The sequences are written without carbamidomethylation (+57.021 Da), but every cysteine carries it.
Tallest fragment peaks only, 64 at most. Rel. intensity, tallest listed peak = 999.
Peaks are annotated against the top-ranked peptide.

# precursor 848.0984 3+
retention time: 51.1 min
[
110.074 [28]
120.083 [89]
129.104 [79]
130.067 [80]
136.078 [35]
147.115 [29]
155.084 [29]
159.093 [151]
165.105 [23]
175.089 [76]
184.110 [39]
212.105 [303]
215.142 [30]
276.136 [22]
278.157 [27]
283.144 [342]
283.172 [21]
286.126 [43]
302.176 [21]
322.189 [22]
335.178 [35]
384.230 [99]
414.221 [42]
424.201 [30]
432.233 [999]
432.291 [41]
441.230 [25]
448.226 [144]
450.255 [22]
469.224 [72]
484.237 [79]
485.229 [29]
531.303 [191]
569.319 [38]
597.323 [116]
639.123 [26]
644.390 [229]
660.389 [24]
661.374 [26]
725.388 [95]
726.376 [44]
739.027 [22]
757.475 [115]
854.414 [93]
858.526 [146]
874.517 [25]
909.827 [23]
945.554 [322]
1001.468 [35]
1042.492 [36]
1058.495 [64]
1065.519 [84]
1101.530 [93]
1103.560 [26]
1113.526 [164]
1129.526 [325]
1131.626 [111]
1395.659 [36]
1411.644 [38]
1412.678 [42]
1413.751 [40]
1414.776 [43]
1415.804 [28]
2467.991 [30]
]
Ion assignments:
147.115  y1 +K
278.157  y2 +M
335.178  y3 +G
432.233  y4 +P
531.303  y5 +V
644.390  y6 +I
757.475  y7 +I
858.526  y8 +T
945.554  y9 +S
1131.626  y10 +W
276.136  b2 +FQ
484.237  b4 +AH
597.323  b5 +L
725.388  b6 +Q
854.414  b7 +E
1001.468  b8 +M(ox)
1058.495  b9 +G
1129.526  b10 +A
1411.644  b13 +PNA
129.104  y1-H2O
414.221  y4-H2O
1065.519  b10-CH4SO
1101.530  a10
155.084  internal PG
184.110  internal PN-CO
212.105  internal PN
215.142  internal TI
283.144  internal APN
286.126  internal PGM
302.176  internal STI
322.189  internal AHL
450.255  internal QAHL
469.224  internal PNAW
110.074  imm. H
120.083  imm. F
159.093  imm. W
Candidate: FQAHLQEM(ox)GAPNAWSTIIVPGMK - secure
Modified residues: oxidation on M8
Chemical formula: C114H176N30O32S2
Error: +8.9 ppm
Share of listed intensity explained: 78%
Bonds covered: 18 of 22
Source protein: Tubulin monoglycylase TTLL3 (TTLL3, Q9Y4R7)
Species: Homo sapiens
Neutral mass: 2541.273 Da

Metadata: Sample from Homo sapiens. Peptides were produced with trypsin as the protease. Fragment ions were generated by HCD.